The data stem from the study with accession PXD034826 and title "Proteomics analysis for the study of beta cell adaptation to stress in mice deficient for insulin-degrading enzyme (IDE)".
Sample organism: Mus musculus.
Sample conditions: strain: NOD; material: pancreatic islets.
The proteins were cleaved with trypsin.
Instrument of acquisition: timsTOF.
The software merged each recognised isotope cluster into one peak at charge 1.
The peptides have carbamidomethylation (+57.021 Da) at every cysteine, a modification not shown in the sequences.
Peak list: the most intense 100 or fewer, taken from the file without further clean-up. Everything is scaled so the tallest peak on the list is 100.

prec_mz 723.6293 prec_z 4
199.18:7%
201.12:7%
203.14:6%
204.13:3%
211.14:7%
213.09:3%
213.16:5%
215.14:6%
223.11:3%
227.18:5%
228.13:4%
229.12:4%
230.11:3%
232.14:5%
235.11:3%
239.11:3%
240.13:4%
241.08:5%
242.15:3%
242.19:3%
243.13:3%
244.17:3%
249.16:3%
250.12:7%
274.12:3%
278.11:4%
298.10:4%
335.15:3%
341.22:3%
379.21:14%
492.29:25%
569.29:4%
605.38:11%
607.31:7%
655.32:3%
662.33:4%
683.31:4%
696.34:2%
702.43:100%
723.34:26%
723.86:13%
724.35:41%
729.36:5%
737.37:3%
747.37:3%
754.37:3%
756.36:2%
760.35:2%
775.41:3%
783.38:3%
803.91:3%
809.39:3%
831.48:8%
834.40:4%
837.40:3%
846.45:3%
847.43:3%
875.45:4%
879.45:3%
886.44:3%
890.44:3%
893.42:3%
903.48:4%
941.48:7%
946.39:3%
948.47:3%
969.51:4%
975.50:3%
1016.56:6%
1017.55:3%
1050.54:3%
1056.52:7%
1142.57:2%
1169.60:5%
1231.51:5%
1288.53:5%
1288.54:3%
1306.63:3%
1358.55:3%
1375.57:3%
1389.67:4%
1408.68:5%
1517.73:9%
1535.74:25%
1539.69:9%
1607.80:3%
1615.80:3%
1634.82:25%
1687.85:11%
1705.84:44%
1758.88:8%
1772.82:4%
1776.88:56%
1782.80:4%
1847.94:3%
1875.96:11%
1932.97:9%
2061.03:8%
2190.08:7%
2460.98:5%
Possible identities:
  LVQYDHHYLHTQVAAVGQEPLLFGR, probability 0.99
Molecular formula: C133H199N37O36; Mass error: +0.1 ppm; Share of listed intensity explained: 58%; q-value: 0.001; Measured neutral mass: 2890.488 Da; Order not fixed by the main ion series: L1-V2, Y4-H6, Y8-H10, T11-Q12, G24-R25
Annotation: 199.18 = internal-LL-CO, 211.14 = internal-PL, 213.16 = b2, 227.18 = internal-LL, 228.13 = internal-VQ, 230.11 = internal-TQ, 232.14 = y2, 239.11 = internal-HT, 242.15 = internal-VAA, 341.22 = b3, 379.21 = y3, 492.29 = y4, 569.29 = b14(3+), 605.38 = y5, 702.43 = y6, 756.36 = b6, 809.39 = b13-NH3(2+), 831.48 = y7, 893.42 = b7, 1016.56 = y9, 1306.63 = b10, 1389.67 = b11-H2O, 1517.73 = b12-H2O, 1535.74 = b12, 1634.82 = b13, 1687.85 = b14-H2O, 1705.84 = b14, 1758.88 = b15-H2O, 1776.88 = b15, 1875.96 = b16, 1932.97 = b17, 2061.03 = b18, 2190.08 = b19